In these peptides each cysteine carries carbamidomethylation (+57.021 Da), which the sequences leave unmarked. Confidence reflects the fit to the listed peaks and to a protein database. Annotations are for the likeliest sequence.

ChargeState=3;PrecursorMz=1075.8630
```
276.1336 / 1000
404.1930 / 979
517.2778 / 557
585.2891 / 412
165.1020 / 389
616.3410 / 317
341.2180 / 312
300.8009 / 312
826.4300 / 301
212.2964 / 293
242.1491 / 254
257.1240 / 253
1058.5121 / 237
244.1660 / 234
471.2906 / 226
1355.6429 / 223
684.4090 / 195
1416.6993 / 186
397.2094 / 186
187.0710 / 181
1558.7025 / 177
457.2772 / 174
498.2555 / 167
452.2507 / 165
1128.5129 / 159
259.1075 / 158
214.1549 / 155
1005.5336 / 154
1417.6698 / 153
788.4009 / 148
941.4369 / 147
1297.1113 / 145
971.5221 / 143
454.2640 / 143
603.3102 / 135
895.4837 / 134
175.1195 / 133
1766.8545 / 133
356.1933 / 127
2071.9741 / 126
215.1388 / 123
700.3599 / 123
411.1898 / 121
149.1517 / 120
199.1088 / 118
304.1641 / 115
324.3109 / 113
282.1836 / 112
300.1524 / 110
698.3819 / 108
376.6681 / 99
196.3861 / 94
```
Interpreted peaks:
397.2094,y3
199.1088,y3 2+
498.2555,y4
585.2891,y5
698.3819,y6
826.4300,y7
276.1336,b2
404.1930,b3
517.2778,b4
616.3410,b5
971.5221,b8
1297.1113,y23-NH3 2+
259.1075,b2-NH3
1355.6429,b24-H2O 2+
214.1549,internal-QL-CO
215.1388,internal-LT
242.1491,internal-QL
257.1240,internal-QQ
341.2180,internal-QLV
356.1933,internal-VQQ
Call: FQQLVQQVALGTM(+15.99)AHCQNLTDQLSTYSK (90%)
Modified residues: oxidation on M13; Formula: C138H221N39O46S2; Theoretical neutral mass: 3224.5594 Da; Precursor mass error: +2.4 ppm; Intensity explained: 53%; Protein: Elongation factor Ts, mitochondrial (Tsfm, Q9QYU2); Position in protein: 133-160; Measured neutral mass: 3224.567 Da; Residues whose order the peaks leave open: F1-Q2, Q6-V8, A9-D21, Y26-K28

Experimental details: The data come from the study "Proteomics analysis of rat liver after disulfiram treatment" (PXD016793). In terms of species, the sample is from Rattus norvegicus. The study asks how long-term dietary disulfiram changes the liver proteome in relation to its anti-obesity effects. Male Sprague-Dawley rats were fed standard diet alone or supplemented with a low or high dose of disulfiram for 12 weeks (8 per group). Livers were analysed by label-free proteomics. The sample: strain: Sprague-Dawley; material: liver; treatment: none (standard diet alone); dose: 0 mg/kg body weight; medium: standard diet; time: 12 weeks. Peptides were produced with trypsin as the protease. Tandem mass spectra were obtained on Q Exactive by means of HCD fragmentation.